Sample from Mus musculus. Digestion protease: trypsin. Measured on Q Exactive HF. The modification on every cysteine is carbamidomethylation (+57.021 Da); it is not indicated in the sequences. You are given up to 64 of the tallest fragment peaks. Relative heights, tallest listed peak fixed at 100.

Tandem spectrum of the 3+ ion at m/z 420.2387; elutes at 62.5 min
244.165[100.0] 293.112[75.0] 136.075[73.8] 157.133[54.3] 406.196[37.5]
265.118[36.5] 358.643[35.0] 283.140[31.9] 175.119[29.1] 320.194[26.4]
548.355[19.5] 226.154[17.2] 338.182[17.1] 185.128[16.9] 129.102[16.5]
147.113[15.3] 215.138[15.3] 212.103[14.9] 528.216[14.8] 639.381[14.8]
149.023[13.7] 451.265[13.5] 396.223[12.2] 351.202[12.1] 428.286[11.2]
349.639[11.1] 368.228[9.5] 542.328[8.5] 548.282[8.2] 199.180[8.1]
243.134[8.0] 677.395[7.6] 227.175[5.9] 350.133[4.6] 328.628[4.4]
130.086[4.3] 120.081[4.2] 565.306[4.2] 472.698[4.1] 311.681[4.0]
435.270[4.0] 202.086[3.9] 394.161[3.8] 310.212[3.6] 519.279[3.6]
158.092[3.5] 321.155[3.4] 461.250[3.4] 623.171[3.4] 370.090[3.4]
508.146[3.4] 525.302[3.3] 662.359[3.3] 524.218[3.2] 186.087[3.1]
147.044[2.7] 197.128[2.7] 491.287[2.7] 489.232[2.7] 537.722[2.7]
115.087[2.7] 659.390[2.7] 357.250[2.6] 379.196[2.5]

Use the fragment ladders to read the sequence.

The precursor's neutral mass is 1257.694 Da, given m/z 420.2387 and charge 3+.

Reading the y ions from the C-terminus, with water plus a proton (19.018) as the start:
y1 147.113: +128.095 = K
y2 244.165: +97.052 = P
y3 357.250: +113.085 = L/I
y4 428.286: +71.036 = A
y5 542.328: +114.042 = N
y6 639.381: +97.053 = P
Delta (MH+ - last y): 619.32 = residues left unassigned

b series, read from the N-terminus, beginning at a proton (1.007):
b2 293.112: +292.105 = a gap that fits E + Y (order open)
b3 406.196: +113.084 = L/I
b4 519.279: +113.083 = L/I

Given the precursor mass, the b ion at 519.279 and the y ion at 639.381 break bonds that are 101.05 apart: T

That gives [292.105 Da]LLTPNALPK; these steps do not settle the rest. Mass does not tell L from I, so L stands for either.

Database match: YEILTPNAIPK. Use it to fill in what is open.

YE accounts for the 292.105 gap (calc. 292.106).
Total: 1257.697 Da calculated, 1257.694 Da from the precursor.

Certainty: 0.99
Fragment matches: y1 at 147.11; y2 at 244.17; y3 at 357.25; y4 at 428.29; y5 at 542.33; y6 at 639.38; y6^2 at 320.19; b2 at 293.11; b3 at 406.20; b4 at 519.28; y1-H2O at 129.10; y1-NH3 at 130.09; y2-H2O at 226.15; y5-NH3 at 525.30; y6-NH3^2 at 311.68; a2 at 265.12; a4 at 491.29; AI-CO internal at 157.13; NA-CO internal at 158.09; AI internal at 185.13; NA internal at 186.09; LT-H2O internal at 197.13; IL-CO internal at 199.18; PN internal at 212.10; LT internal at 215.14; IL internal at 227.18; EI internal at 243.13; PNA internal at 283.14; PNAI internal at 396.22; imm. Y at 136.08